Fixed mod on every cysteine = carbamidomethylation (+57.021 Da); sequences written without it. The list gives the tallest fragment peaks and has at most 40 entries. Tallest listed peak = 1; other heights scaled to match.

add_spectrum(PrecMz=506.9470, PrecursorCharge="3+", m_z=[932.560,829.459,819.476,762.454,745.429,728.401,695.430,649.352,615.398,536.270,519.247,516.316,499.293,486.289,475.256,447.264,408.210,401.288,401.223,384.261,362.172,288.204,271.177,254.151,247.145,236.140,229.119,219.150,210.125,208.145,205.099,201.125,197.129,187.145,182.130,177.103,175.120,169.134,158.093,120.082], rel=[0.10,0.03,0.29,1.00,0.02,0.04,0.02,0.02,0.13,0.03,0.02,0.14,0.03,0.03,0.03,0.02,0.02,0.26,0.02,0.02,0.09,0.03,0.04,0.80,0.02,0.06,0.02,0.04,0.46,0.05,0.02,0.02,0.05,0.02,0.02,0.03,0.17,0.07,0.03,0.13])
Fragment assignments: 120.082 is F immonium | 408.210 is y4+ | 519.247 is y5-NH3+ | 536.270 is y5+ | 649.352 is y6+
Likeliest peptide: APNFVVELIQSSSK (60%); or anything else (40%)
Neutral mass: 1517.819 Da

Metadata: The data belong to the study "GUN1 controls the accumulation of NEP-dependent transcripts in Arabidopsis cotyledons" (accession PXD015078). Organism: Arabidopsis thaliana. The sample: strain: Col-0; genotype: wild type; material: seedlings (cotyledons); treatment: none (no lincomycin); time: 6 days after sowing; extract: soluble protein fraction. Peptides were produced with trypsin as the protease. Analysis was carried out on Q Exactive.